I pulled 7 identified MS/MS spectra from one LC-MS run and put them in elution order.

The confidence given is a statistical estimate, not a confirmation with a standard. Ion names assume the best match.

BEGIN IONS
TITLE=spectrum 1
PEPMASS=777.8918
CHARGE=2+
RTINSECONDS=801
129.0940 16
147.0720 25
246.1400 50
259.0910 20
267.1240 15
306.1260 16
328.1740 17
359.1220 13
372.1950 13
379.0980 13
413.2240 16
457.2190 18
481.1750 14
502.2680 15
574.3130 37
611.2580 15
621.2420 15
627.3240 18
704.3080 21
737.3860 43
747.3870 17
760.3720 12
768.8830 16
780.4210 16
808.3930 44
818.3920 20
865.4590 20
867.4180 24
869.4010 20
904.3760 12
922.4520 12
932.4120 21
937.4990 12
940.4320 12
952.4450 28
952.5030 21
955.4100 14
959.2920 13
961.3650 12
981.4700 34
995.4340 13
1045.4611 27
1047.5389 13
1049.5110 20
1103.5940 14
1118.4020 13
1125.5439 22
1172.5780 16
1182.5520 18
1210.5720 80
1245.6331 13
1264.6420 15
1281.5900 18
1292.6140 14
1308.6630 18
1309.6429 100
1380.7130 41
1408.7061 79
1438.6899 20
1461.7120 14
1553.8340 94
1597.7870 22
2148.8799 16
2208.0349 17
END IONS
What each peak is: 147.0720 [y1 +Q] | 246.1400 [y2 +V] | 747.3870 [y8] | 818.3920 [y9 +A] | 981.4700 [y10 +Y] | 328.1740 [b3 +GNR] | 574.3130 [b5 +FV] | 737.3860 [b6 +Y] | 808.3930 [b7 +A] | 865.4590 [b8 +G] | 952.4450 [b9 +S] | 1210.5720 [b12 +NSG] | 1309.6429 [b13 +V] | 1408.7061 [b14 +V] | 457.2190 [b4-H2O] | 1049.5110 [b10-NH3] | 1292.6140 [b13-NH3] | 780.4210 [a7] | 1380.7130 [a14] | 768.8830 [prec-H2O++]
Candidate peptides: {"GNRFVYAGSNSGVVQ": 0.99}
PTMs: none
Matched intensity: 48%

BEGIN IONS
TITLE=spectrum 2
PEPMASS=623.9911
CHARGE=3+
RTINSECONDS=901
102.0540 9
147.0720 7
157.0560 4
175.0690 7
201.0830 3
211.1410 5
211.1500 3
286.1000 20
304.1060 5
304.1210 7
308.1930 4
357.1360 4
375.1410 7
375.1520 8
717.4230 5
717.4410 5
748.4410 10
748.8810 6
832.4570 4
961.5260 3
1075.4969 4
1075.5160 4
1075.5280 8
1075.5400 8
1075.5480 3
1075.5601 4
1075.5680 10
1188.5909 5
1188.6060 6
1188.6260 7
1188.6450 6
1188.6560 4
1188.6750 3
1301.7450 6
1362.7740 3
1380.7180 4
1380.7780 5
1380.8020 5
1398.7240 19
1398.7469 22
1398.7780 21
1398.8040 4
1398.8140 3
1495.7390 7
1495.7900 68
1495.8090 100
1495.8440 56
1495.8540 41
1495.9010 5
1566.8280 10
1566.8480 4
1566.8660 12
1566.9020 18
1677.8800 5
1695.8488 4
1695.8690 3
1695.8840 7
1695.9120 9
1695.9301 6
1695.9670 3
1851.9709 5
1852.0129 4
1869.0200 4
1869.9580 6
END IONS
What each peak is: 717.4230 [y6] | 832.4570 [y7 +D] | 961.5260 [y8 +E] | 1075.5400 [y9 +N] | 1188.6260 [y10 +I] | 1301.7450 [y11 +L] | 1398.7469 [y12 +P] | 1495.8090 [y13 +P] | 1566.8480 [y14 +A] | 1695.8840 [y15 +E] | 175.0690 [b2 +SS] | 304.1210 [b3 +E] | 375.1520 [b4 +A] | 1380.7180 [b13] | 1380.7780 [y12-H2O] | 1677.8800 [y15-H2O] | 157.0560 [b2-H2O] | 286.1000 [b3-H2O] | 357.1360 [b4-H2O] | 147.0720 [a2] | 1869.9580 [prec] | 308.1930 [int(PPL)] | 102.0540 [immonium E]
Candidate peptides: {"SSEAPPLINEDVKRTVD": 0.99}
PTMs: none
Matched intensity: 38%

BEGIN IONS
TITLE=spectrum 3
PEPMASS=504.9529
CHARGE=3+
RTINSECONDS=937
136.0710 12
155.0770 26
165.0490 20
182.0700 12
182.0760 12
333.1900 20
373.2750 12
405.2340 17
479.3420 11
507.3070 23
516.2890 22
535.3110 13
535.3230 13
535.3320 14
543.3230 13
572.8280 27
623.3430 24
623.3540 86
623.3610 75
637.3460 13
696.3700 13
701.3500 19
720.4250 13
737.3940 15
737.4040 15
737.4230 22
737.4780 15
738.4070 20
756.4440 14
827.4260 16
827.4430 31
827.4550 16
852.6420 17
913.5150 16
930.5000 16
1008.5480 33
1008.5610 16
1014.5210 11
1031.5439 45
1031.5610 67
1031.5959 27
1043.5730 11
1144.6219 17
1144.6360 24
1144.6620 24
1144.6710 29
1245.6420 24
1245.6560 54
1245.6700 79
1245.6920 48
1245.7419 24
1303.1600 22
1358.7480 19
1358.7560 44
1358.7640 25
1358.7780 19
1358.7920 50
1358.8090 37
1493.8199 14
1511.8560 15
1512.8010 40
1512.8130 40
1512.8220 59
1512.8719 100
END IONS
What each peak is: 333.1900 [y3 +GTR] | 930.5000 [y8] | 1031.5610 [y9 +T] | 516.2890 [y9++] | 1144.6360 [y10 +I] | 572.8280 [y10++] | 1245.6920 [y11 +T] | 623.3540 [y11++] | 1358.7780 [y12 +I] | 155.0770 [b2 +GP] | 701.3500 [y6-NH3] | 1014.5210 [y9-NH3] | 1512.8719 [prec]
Candidate peptides: {"GPITITIVNRDGTR": 0.90}
PTMs: none
Matched intensity: 28%

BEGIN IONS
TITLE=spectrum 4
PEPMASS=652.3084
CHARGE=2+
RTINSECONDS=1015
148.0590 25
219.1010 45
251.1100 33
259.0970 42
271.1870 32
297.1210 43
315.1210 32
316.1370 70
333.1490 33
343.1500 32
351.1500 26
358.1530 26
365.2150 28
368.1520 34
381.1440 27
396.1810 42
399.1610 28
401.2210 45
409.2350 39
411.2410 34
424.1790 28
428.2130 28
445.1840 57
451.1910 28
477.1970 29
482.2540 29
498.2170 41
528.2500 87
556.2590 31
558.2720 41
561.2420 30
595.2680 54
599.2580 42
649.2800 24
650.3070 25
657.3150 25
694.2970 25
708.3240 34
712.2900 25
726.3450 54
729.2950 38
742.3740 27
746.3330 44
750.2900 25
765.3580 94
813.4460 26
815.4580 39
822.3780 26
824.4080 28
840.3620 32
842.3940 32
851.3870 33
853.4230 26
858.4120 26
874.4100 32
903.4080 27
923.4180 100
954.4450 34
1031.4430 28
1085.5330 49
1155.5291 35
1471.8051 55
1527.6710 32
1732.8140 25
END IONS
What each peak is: 148.0590 [y1 +E] | 219.1010 [y2 +A] | 333.1490 [y3 +N] | 561.2420 [y5 +VE] | 746.3330 [y7 +AN] | 558.2720 [b5] | 842.3940 [b8 +ANV] | 1085.5330 [b10 +EN] | 315.1210 [y3-H2O] | 729.2950 [y7-NH3] | 726.3450 [b7-NH3] | 824.4080 [b8-H2O] | 954.4450 [b9-NH3] | 428.2130 [int(IEAN)]
Candidate peptides: {"IDSIEANVENAE": 0.99}
PTMs: none
Matched intensity: 22%

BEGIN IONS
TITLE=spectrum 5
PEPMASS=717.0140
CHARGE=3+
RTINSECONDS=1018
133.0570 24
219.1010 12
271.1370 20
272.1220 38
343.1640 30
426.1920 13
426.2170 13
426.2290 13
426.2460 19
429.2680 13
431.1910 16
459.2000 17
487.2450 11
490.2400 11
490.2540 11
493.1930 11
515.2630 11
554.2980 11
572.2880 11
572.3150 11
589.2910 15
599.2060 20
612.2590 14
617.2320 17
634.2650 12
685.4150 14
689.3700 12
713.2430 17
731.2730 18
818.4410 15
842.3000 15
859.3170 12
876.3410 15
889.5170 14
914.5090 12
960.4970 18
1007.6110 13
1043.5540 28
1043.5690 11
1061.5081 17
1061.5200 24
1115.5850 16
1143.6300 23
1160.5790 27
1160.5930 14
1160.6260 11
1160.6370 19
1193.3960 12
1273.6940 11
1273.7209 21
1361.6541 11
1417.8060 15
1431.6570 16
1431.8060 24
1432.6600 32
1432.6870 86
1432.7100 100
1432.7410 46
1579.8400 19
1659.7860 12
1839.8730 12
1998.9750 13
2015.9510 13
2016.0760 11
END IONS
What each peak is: 133.0570 [y1 +N] | 634.2650 [y6] | 876.3410 [y8 +QN] | 1432.6600 [y13] | 1659.7860 [y15 +VK] | 272.1220 [b3 +GDV] | 343.1640 [b4 +A] | 490.2400 [b5 +F] | 589.2910 [b6 +V] | 960.4970 [b9 +KDQ] | 1061.5200 [b10 +T] | 1160.5930 [b11 +V] | 1273.6940 [b12 +I] | 617.2320 [y6-NH3] | 731.2730 [y7-NH3] | 859.3170 [y8-NH3] | 1043.5540 [b10-H2O] | 572.2880 [b11-NH3++] | 1998.9750 [b19-H2O]
Candidate peptides: {"GDVAFVKDQTVIQNTDGNNN": 0.99}
PTMs: none
Matched intensity: 29%

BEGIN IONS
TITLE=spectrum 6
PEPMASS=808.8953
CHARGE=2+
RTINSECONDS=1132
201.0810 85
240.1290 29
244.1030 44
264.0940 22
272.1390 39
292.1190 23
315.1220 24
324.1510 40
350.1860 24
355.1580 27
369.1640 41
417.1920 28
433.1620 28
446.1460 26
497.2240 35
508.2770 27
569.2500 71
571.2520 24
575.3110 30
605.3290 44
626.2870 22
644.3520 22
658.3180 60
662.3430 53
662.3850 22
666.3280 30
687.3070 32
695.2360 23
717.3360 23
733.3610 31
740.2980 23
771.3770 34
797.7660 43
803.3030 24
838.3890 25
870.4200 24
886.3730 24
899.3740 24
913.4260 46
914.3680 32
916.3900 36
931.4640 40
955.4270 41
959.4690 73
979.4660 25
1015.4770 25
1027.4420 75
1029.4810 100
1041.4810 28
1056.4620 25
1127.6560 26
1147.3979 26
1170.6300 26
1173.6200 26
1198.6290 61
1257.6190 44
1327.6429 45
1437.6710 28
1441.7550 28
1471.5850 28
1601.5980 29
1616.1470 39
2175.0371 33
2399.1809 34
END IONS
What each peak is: 955.4270 [y10] | 662.3430 [b7] | 959.4690 [b10 +PAE] | 1198.6290 [b13 +PAA] | 1327.6429 [b14 +E] | 201.0810 [y2-H2O] | 644.3520 [b7-H2O]
Candidate peptides: {"GPPPEALPAEPAAEAEA": 0.90}
PTMs: none
Matched intensity: 17%

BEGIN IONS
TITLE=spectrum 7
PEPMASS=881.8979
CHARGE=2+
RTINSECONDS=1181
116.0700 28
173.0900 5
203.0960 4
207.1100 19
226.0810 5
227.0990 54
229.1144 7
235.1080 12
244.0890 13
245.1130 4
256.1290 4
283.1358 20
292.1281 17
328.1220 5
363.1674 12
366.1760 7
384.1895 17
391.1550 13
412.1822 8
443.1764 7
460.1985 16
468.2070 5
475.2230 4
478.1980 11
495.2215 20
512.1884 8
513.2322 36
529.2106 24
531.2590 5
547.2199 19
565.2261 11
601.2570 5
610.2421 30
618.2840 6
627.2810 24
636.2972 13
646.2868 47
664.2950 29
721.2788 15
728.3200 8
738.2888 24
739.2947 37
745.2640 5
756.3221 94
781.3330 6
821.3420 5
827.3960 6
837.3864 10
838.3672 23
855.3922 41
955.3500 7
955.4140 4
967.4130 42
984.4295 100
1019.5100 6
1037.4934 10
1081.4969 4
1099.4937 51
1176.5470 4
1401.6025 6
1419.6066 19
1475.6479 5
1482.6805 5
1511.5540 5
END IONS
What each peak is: 116.0700 [y1 +P] | 245.1130 [y2 +E] | 1099.4937 [y10] | 235.1080 [b2 +SF] | 292.1281 [b3 +G] | 363.1674 [b4 +A] | 478.1980 [b5 +D] | 565.2261 [b6 +S] | 664.2950 [b7 +V] | 1419.6066 [b14] | 227.0990 [y2-H2O] | 984.4295 [y9-H2O] | 547.2199 [b6-H2O] | 646.2868 [b7-H2O] | 1401.6025 [b14-H2O] | 636.2972 [a7] | 226.0810 [int(EN-H2O)] | 229.1144 [int(EV)] | 244.0890 [int(EN)] | 283.1358 [int(PAN)] | 384.1895 [int(PANT)] | 513.2322 [int(PANTE)] | 627.2810 [int(PANTEN)]
Candidate peptides: {"SFGADSVPANTENEVEP": 0.99}
PTMs: none
Matched intensity: 50%

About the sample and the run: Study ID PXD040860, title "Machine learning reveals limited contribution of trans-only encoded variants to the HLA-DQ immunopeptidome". Sample origin: Homo sapiens. HLA-DQ affinity purification with SPVL3 antibody from cell pellets, acid elution, offline C18 RP-HPLC fractionation at pH 2 (2-min fractions), with iRT peptides added; nanoLC C18 gradient, TripleTOF 5600, positive mode IDA with CID. Experimental condition: run type: fraction series; strain: IHW09031; material: HLA-homozygous B lymphoblastoid cells; medium: RPMI with 15% fetal bovine serum and sodium pyruvate; extract: HLA-DQ-bound peptides (SPVL3 antibody affinity eluate); fraction: RP-HPLC fraction 19. Which protease was used? None; the peptides were measured undigested. Acquisition instrument: TripleTOF 5600.